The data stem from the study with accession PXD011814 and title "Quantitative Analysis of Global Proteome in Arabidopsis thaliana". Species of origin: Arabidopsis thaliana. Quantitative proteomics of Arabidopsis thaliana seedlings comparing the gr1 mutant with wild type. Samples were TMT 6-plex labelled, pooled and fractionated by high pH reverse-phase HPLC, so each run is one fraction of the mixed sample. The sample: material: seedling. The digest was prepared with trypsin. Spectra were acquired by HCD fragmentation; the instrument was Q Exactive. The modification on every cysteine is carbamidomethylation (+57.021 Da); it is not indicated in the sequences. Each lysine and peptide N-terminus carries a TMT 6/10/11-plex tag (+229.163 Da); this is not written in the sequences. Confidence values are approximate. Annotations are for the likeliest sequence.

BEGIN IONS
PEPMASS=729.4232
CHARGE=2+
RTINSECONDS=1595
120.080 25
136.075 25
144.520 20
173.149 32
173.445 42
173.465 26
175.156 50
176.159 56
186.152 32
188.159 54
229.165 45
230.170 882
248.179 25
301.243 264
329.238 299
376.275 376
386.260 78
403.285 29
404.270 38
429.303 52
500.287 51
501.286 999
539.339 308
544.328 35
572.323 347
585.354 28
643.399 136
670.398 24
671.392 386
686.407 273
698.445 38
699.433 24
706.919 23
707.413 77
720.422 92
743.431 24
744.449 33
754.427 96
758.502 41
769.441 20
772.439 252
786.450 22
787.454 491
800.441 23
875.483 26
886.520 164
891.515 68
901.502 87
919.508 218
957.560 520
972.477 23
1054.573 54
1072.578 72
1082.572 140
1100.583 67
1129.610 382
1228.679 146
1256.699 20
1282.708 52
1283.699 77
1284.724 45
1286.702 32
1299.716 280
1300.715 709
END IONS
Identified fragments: 376.275 y1, 539.339 y2, 686.407 y3, 787.454 y4, 886.520 y5, 957.560 y6, 1072.578 y7, 1129.610 y8, 329.238 b1, 386.260 b2, 501.286 b3, 572.323 b4, 671.392 b5, 772.439 b6, 919.508 b7, 1082.572 b8, 769.441 y4-H2O, 1054.573 y7-H2O, 754.427 b6-H2O, 901.502 b7-H2O, 301.243 a1, 544.328 a4, 643.399 a5, 744.449 a6, 891.515 a7, 720.422 precursor-H2O^2, 120.080 immonium F, 136.075 immonium Y, 230.170 tag ion
ID: VGDAVTFYK (prob. 0.99)
Mods: only the fixed ones
Calculated mass: 1456.8332 Da
Precursor error: -0.9 ppm
Cleavages seen: 8 of 8
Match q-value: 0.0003
Observed mass: 1456.832 Da
Order taken from the database: none